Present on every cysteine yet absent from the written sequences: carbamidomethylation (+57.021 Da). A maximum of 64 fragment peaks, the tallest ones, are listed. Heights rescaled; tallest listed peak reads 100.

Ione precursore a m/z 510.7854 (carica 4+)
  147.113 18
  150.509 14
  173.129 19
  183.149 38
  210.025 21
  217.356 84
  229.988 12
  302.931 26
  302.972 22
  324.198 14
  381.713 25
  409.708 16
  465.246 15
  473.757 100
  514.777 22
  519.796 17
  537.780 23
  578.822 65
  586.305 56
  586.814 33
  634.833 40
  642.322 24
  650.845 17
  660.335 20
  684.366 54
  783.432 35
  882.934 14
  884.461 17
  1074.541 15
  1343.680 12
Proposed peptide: IGRIEDVTPIPSDSTRRK, 0.90
Mods: none | Chemical formula: C86H150N28O29 | Precursor mass error: +0.1 ppm | Matched intensity: 37% | Cleavages seen: 7 of 17 | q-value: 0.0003 | Source protein: Small ribosomal subunit protein uS11 (RPS14, P62263) | Residues: 126-143 | Neutral mass: 2039.112 Da | Order not shown by the fragments: I1-D6, P9-I10, P11-S12, S14-R17
Identified fragments:
  147.113 18 y1
  150.509 14 ?
  173.129 19 ?
  183.149 38 ?
  210.025 21 ?
  217.356 84 ?
  229.988 12 ?
  302.931 26 ?
  302.972 22 ?
  324.198 14 y5²⁺
  381.713 25 y6²⁺
  409.708 16 ?
  465.246 15 y8-NH3²⁺
  473.757 100 y8²⁺
  514.777 22 ?
  519.796 17 ?
  537.780 23 ?
  578.822 65 y10²⁺
  586.305 56 ?
  586.814 33 ?
  634.833 40 ?
  642.322 24 ?
  650.845 17 ?
  660.335 20 ?
  684.366 54 b6
  783.432 35 b7
  882.934 14 ?
  884.461 17 ?
  1074.541 15 ?
  1343.680 12 ?

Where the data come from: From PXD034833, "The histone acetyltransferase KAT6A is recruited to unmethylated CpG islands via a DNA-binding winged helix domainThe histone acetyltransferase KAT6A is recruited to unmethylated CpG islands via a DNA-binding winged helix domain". The sample comes from Homo sapiens. Sample conditions: strain: HEK293; material: cells; extract: FLAG immunoprecipitation. Proteolytic enzyme: trypsin. Instrument = Q Exactive HF; fragmentation = HCD.